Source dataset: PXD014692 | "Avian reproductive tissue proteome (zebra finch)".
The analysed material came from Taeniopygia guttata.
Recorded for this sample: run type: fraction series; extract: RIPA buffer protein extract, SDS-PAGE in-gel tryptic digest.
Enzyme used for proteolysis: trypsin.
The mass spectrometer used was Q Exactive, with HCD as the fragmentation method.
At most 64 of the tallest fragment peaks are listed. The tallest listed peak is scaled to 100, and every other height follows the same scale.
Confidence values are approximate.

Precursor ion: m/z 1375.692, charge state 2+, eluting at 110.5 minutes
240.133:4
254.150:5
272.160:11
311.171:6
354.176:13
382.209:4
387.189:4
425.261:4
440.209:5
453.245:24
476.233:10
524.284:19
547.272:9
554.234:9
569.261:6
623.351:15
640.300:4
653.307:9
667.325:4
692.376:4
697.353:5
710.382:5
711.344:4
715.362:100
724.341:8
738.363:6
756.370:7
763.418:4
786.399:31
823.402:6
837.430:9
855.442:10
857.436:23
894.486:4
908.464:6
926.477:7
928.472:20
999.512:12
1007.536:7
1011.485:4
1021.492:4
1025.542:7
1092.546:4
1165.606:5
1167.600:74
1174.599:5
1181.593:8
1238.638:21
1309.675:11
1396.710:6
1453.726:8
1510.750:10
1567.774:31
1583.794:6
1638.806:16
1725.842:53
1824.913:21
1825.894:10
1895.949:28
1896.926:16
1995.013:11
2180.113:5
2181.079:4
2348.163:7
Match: LASMPAGGAVAVSAGGGSAAPAAAAAPAAAEEK
Confidence: 0.99
Modified residues: none
Bonds covered: 22 of 32
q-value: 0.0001
Source protein: Large ribosomal subunit protein P2 (RPLP2, H0ZHQ4)
Location: 62-94
Protein's organism: Taeniopygia guttata
Measured neutral mass: 2749.369 Da
Peaks accounted for:
int(AAP): 240.133
b(3)-H2O: 254.150
b(3): 272.160
int(AAPA): 311.171
int(PAGGA): 354.176
int(PAAAA): 382.209
y(3)-H2O: 387.189
int(PAGGAV): 453.245
y(4): 476.233
y(5): 547.272
int(PAAAEE): 569.261
b(8)-H2O: 667.325
y(7)-H2O: 697.353
y(7): 715.362
b(9)-H2O: 738.363
b(9): 756.370
y(8): 786.399
b(10)-H2O: 837.430
b(10): 855.442
y(9): 857.436
b(11)-H2O: 908.464
b(11): 926.477
y(10): 928.472
y(11): 999.512
b(12)-H2O: 1007.536
b(12): 1025.542
b(14)-H2O: 1165.606
y(13): 1167.600
y(29)++: 1174.599
y(14): 1238.638
y(15): 1309.675
y(16): 1396.710
y(17): 1453.726
y(18): 1510.750
y(19): 1567.774
b(20): 1583.794
y(20): 1638.806
y(21): 1725.842
y(22): 1824.913
y(23): 1895.949
y(24): 1995.013
y(27): 2180.113